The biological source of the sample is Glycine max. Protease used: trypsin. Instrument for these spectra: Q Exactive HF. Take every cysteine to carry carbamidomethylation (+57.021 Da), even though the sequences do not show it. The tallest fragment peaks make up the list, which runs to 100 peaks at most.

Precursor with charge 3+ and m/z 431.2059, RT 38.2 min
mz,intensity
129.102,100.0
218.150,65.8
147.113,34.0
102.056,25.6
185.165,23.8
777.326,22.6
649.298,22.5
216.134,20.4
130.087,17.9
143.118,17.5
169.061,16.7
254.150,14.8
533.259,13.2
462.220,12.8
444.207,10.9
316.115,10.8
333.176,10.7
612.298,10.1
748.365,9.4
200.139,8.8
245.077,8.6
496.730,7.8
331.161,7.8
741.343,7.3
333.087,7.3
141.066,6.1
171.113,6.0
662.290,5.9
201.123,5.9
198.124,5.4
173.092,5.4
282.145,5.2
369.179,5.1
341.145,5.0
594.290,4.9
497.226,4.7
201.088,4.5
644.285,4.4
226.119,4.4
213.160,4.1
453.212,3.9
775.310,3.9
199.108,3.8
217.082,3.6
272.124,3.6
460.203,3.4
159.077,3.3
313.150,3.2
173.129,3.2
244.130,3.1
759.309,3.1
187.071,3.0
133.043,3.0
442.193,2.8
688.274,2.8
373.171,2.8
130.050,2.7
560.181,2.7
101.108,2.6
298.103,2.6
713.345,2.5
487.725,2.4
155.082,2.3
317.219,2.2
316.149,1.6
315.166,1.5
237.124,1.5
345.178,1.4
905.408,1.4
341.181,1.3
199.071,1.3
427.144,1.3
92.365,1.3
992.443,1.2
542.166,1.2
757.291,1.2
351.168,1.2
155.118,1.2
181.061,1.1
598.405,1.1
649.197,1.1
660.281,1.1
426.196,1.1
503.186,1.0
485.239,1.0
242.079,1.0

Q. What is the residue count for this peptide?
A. The peptide is 12 residues long.

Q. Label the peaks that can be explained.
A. 147.113: y1 +K | 218.150: y2 +A | 333.176: y3 +D | 462.220: y4 +E | 533.259: y5 +A | 777.326: y7 +DE | 453.212: y8++ +K | 496.730: y9++ +S | 187.071: b2 +EG | 129.102: y1-H2O | 130.087: y1-NH3 | 200.139: y2-H2O | 201.123: y2-NH3 | 315.166: y3-H2O | 316.149: y3-NH3 | 444.207: y4-H2O | 644.285: y6-H2O | 759.309: y7-H2O | 487.725: y9-H2O++ | 169.061: b2-H2O | 282.145: b3-H2O | 369.179: b4-H2O | 612.298: b6-H2O | 741.343: b7-H2O | 102.056: a1 | 159.077: a2 | 143.118: internal GI-CO | 171.113: internal GI | 173.092: internal EA-CO | 198.124: internal SK-H2O | 201.088: internal EA | 216.134: internal SK | 217.082: internal DE-CO | 244.130: internal KD | 245.077: internal DE | 298.103: internal DEA-H2O | 313.150: internal SKD-H2O | 316.115: internal DEA | 331.161: internal SKD | 373.171: internal KDE | 460.203: internal SKDE | 101.108: imm. K

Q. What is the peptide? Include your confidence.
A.
* EGISKDEAEDAK	99%

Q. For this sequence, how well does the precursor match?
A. Compared with the calculated m/z (431.2053), the error amounts to +1.5 ppm.

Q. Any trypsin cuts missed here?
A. Cleavage did not occur after K5; the total is 1.

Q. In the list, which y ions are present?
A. y1, y2, y3, y4, y5, y7, y8 and y9.